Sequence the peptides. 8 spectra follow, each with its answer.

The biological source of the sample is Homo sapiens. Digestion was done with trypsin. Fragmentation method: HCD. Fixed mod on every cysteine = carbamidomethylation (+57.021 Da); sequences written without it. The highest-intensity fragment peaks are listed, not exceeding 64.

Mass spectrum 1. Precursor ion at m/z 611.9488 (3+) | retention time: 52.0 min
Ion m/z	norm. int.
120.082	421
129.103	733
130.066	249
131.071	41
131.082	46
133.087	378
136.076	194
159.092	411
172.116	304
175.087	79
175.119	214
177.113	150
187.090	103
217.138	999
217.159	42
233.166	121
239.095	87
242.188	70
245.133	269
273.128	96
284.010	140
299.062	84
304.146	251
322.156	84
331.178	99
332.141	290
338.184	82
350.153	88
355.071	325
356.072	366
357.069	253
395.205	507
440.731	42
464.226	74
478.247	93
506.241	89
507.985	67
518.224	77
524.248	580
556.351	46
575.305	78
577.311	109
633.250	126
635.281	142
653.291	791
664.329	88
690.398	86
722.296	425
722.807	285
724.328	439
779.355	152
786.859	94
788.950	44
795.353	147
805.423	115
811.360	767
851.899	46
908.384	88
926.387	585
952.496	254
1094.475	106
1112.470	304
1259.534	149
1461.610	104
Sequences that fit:
* MIKW[Oxidation]FWDSAEEGYR	85%
* M[Oxidation]IKWFWDSAEEGYR	10%
Modifications: oxidation on W4 | Bond coverage: 13 of 13
Marked peaks (top candidate): 120.08 (imm(F)) | 136.08 (imm(Y)) | 159.09 (imm(W)) | 175.12 (y1) | 217.14 (a2) | 242.19 (int. IK) | 245.13 (b2) | 322.16 (int. W[Oxidation]F-28) | 331.18 (int. KW[Oxidation]) | 338.18 (y2) | 350.15 (int. W[Oxidation]F) | 395.21 (y3) | 478.25 (int. KW[Oxidation]F) | 506.24 (y4-18) | 524.25 (y4) | 575.31 (b4) | 635.28 (y5-18) | 653.29 (y5) | 664.33 (int. KW[Oxidation]FW) | 724.33 (y6) | 795.35 (y12^2) | 811.36 (y7) | 851.90 (y13^2) | 908.38 (y8-18) | 926.39 (y8) | 1112.47 (y9) | 1259.53 (y10) | 1461.61 (y11)

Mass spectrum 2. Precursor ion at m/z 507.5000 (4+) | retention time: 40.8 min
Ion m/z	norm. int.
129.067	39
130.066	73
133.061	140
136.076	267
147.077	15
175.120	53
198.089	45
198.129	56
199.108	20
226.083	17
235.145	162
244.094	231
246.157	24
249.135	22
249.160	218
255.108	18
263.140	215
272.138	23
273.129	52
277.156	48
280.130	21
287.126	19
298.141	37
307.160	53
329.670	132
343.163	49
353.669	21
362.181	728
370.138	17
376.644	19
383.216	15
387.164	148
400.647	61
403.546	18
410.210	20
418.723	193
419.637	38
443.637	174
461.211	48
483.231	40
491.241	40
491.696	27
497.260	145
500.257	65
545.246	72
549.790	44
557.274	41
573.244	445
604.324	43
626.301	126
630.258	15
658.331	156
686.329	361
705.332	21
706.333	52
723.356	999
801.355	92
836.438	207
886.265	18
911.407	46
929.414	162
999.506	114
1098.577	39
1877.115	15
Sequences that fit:
* DRDWIN[Deamidated]QVYLPENHAR	95%
Modifications: deamidation on N6 | Bond coverage: 14 of 15
Marked peaks: 136.08 (imm(Y)) | 175.12 (y1) | 235.15 (int. VY-28) | 244.09 (int. N[Deamidated]Q) | 246.16 (y2) | 249.14 (y4^2) | 249.16 (int. YL-28) | 255.11 (b2-17) | 263.14 (int. VY) | 272.14 (b2) | 277.16 (int. YL) | 287.13 (b4^2) | 343.16 (int. N[Deamidated]QV) | 353.67 (y6-17^2) | 362.18 (y6^2) | 370.14 (b3-17) | 383.22 (y3) | 387.16 (b3) | 410.21 (y7-17^2) | 418.72 (y7^2) | 497.26 (y4) | 500.26 (y8^2) | 545.25 (a4) | 549.79 (y9^2) | 573.24 (b4) | 626.30 (y5) | 658.33 (a5) | 686.33 (b5) | 706.33 (y6-17) | 723.36 (y6) | 801.36 (b6) | 836.44 (y7) | 911.41 (b7-18) | 929.41 (b7) | 999.51 (y8) | 1098.58 (y9)

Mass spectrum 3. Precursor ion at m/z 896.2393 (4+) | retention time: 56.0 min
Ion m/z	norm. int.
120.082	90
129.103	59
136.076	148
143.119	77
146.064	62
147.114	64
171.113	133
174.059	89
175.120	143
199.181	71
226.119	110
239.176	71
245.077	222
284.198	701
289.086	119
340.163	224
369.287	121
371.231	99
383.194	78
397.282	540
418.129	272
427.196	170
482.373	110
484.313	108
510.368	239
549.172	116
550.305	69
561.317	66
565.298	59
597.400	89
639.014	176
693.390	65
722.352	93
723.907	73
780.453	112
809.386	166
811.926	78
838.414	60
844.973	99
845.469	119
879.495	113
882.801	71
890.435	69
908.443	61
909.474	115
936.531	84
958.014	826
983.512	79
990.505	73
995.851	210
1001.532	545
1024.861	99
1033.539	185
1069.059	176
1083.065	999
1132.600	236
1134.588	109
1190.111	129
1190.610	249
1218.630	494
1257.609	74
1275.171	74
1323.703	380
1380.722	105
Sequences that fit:
* GLILISPQNPLGDVYSPEELQEYLVFAKRHR	99%
Modifications: none | Bond coverage: 18 of 30
Marked peaks: 120.08 (imm(F)) | 136.08 (imm(Y)) | 143.12 (a2) | 171.11 (b2) | 175.12 (y1) | 226.12 (int. PQ) | 284.20 (b3) | 340.16 (int. PQN) | 369.29 (a4) | 383.19 (int. PLGD) | 397.28 (b4) | 427.20 (int. SPQN) | 482.37 (a5) | 510.37 (b5) | 550.31 (int. PQNPL) | 597.40 (b6) | 639.01 (y15^3) | 723.91 (y11^2) | 780.45 (y12^2) | 844.97 (y13^2) | 845.47 (y13^2 isotope) | 882.80 (y22^3) | 958.01 (y15^2) | 995.85 (y25^3) | 1001.53 (y16^2) | 1024.86 (y26^3) | 1083.07 (y17^2) | 1132.60 (y18^2) | 1190.11 (y19^2) | 1190.61 (y19^2 isotope) | 1218.63 (y20^2) | 1275.17 (y21^2) | 1323.70 (y22^2) | 1380.72 (y23^2)

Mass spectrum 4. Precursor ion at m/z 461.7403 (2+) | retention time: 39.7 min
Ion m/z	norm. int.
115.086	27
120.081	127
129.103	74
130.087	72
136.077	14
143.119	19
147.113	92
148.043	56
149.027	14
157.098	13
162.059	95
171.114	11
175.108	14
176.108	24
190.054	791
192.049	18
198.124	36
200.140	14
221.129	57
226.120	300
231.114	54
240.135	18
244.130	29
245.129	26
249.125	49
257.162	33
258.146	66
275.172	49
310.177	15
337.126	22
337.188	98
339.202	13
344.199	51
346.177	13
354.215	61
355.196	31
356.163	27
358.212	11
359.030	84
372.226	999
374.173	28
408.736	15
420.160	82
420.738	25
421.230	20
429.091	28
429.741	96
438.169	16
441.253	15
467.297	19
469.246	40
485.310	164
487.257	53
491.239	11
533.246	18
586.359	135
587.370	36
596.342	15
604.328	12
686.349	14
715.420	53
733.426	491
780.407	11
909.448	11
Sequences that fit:
* [Acetyl]-M[Oxidation]FTLPQK	99%
Modifications: acetylation on the N-terminus and oxidation on M1 | Bond coverage: 6 of 6
Marked peaks: 120.08 (imm(F)) | 129.10 (y1-18) | 130.09 (y1-17) | 147.11 (y1) | 162.06 (a1) | 190.05 (b1) | 198.12 (int. PQ-28) | 221.13 (int. FT-28) | 226.12 (int. PQ) | 231.11 (int. FT-18) | 249.13 (int. FT) | 257.16 (y2-18) | 258.15 (y2-17) | 275.17 (y2) | 337.13 (b2) | 339.20 (int. LPQ) | 354.22 (y3-18) | 355.20 (y3-17) | 358.21 (y6-18^2) | 372.23 (y3) | 374.17 (b3-64) | 420.16 (b3-18) | 429.74 (prec-64^2) | 438.17 (b3) | 467.30 (y4-18) | 485.31 (y4) | 487.26 (b4-64) | 533.25 (b4-18) | 586.36 (y5) | 715.42 (y6-18) | 733.43 (y6)

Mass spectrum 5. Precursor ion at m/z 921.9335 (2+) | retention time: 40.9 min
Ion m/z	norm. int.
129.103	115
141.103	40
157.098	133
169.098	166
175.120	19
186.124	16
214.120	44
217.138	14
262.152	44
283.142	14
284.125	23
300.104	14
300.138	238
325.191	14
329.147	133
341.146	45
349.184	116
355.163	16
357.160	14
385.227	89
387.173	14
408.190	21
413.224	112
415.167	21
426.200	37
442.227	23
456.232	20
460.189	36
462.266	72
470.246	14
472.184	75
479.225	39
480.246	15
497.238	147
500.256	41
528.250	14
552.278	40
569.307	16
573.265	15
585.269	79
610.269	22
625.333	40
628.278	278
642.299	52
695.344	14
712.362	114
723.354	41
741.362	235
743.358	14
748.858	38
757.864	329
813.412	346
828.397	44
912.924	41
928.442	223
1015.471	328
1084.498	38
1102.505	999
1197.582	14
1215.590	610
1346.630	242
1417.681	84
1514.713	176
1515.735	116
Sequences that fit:
* GVGDPAMISSDTSYLSSR	99%
Modifications: none | Bond coverage: 16 of 17
Marked peaks: 129.10 (a2) | 141.10 (int. PA-28) | 157.10 (b2) | 169.10 (int. PA) | 175.12 (y1) | 186.12 (a3) | 214.12 (b3) | 262.15 (y2) | 284.13 (int. DPA) | 300.14 (int. PAM) | 329.15 (b4) | 341.15 (int. GDPA) | 349.18 (y3) | 408.19 (b5-18) | 413.22 (int. PAMI) | 415.17 (int. DPAM) | 426.20 (b5) | 462.27 (y4) | 479.23 (b6-18) | 497.24 (b6) | 500.26 (int. PAMIS) | 610.27 (b7-18) | 625.33 (y5) | 628.28 (b7) | 695.34 (y6-17) | 712.36 (y6) | 723.35 (b8-18) | 741.36 (b8) | 748.86 (y14-18^2) | 757.86 (y14^2) | 813.41 (y7) | 828.40 (b9) | 912.92 (prec-18^2) | 928.44 (y8) | 1015.47 (y9) | 1084.50 (y10-18) | 1102.51 (y10) | 1197.58 (y11-18) | 1215.59 (y11) | 1346.63 (y12) | 1417.68 (y13) | 1514.71 (y14)

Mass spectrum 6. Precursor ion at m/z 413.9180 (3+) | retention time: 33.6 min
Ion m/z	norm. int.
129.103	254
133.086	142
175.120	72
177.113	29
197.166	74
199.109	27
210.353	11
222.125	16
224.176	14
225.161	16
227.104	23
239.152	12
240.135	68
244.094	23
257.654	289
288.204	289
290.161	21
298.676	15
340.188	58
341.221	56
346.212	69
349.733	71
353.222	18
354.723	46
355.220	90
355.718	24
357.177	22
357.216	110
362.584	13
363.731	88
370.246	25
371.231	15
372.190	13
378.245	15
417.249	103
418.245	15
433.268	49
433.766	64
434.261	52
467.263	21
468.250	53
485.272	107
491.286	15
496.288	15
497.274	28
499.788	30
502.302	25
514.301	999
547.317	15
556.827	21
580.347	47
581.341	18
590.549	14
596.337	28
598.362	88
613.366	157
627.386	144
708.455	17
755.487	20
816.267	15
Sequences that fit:
* KLDQKLPELR	90%
Modifications: none | Bond coverage: 8 of 9
Marked peaks: 175.12 (y1) | 199.11 (int. PE-28) | 224.18 (b2-18) | 225.16 (b2-17) | 227.10 (int. PE) | 244.09 (int. DQ) | 257.65 (y4^2) | 288.20 (y2) | 298.68 (b5-17^2) | 340.19 (b3-17) | 354.72 (b6-18^2) | 355.22 (b6-17^2) | 357.18 (int. LDQ) | 357.22 (b3) | 363.73 (b6^2) | 370.25 (int. QKL) | 372.19 (int. DQK) | 378.25 (y6^2) | 417.25 (y3) | 433.27 (y7-18^2) | 433.77 (y7-17^2) | 467.26 (b4-18) | 468.25 (b4-17) | 485.27 (b4) | 496.29 (y4-18) | 497.27 (y4-17) | 499.79 (y8^2) | 514.30 (y4) | 596.34 (b5-17) | 613.37 (b5) | 627.39 (y5) | 755.49 (y6)

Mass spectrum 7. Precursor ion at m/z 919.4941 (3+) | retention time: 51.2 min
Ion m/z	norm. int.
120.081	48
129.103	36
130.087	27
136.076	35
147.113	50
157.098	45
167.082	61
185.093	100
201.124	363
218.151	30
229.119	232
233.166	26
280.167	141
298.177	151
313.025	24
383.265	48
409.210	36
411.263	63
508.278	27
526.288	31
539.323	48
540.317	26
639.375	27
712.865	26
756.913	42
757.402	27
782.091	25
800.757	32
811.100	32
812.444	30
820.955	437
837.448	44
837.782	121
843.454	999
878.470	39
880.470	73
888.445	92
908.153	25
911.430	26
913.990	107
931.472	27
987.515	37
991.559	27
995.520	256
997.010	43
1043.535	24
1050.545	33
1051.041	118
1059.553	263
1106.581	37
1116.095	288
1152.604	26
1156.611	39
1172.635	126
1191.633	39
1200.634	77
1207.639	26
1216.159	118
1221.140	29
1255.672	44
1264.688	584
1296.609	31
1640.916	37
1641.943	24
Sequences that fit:
* VEPSLLQYADWRGHLFLREEVAK	99%
Modifications: none | Bond coverage: 12 of 22
Marked peaks: 120.08 (imm(F)) | 129.10 (y1-18) | 130.09 (y1-17) | 136.08 (imm(Y)) | 147.11 (y1) | 157.10 (int. PS-28) | 167.08 (int. PS-18) | 185.09 (int. PS) | 201.12 (a2) | 218.15 (y2) | 229.12 (b2) | 298.18 (a3) | 411.26 (int. PSLL) | 508.28 (b5-18) | 526.29 (b5) | 539.32 (int. PSLLQ) | 639.38 (b6) | 811.10 (y20^3) | 812.44 (y13-17^2) | 820.96 (y13^2) | 843.45 (y21^3) | 878.47 (y14^2) | 913.99 (y15^2) | 991.56 (y8) | 995.52 (y16^2) | 1050.55 (y17-18^2) | 1051.04 (y17-17^2) | 1059.55 (y17^2) | 1116.10 (y18^2) | 1172.64 (y19^2) | 1207.64 (y20-17^2) | 1216.16 (y20^2) | 1255.67 (y21-18^2) | 1264.69 (y21^2) | 1640.92 (y13)

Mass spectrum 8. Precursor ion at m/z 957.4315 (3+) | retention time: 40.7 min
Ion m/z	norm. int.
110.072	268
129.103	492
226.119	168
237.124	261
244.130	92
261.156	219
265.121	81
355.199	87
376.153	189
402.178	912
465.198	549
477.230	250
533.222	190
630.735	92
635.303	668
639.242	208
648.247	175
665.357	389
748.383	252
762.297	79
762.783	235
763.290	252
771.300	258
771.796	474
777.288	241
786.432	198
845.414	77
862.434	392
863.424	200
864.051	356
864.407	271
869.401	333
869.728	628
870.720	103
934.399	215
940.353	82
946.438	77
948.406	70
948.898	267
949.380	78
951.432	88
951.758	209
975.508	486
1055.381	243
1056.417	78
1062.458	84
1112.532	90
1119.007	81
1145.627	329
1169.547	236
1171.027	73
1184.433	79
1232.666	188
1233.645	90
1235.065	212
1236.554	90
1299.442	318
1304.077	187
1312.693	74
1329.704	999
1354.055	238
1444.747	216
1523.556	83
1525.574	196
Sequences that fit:
* TYHMDEYDEDKNPSGIINLGTSENK	99%
Modifications: none | Bond coverage: 18 of 24
Marked peaks: 110.07 (imm(H)) | 129.10 (y1-18) | 237.12 (a2) | 244.13 (y2-17) | 261.16 (y2) | 265.12 (b2) | 355.20 (int. PSGI) | 402.18 (b3) | 477.23 (y4) | 533.22 (b4) | 635.30 (y6) | 648.25 (b5) | 665.36 (y13^2) | 748.38 (y7) | 762.30 (b12-18^2) | 762.78 (b12-17^2) | 763.29 (b12-17^2 isotope) | 771.30 (b12^2) | 771.80 (b12^2 isotope) | 777.29 (b6) | 786.43 (y15^2) | 845.41 (y8-17) | 862.43 (y8) | 869.40 (y23^3) | 940.35 (b7) | 948.41 (b16^2) | 951.43 (prec-18^3) | 951.76 (prec-17^3) | 975.51 (y9) | 1055.38 (b8) | 1145.63 (y11) | 1169.55 (y21^2) | 1184.43 (b9) | 1232.67 (y12) | 1235.07 (y22^2) | 1299.44 (b10) | 1312.69 (y13-17) | 1329.70 (y13) | 1523.56 (b12-18)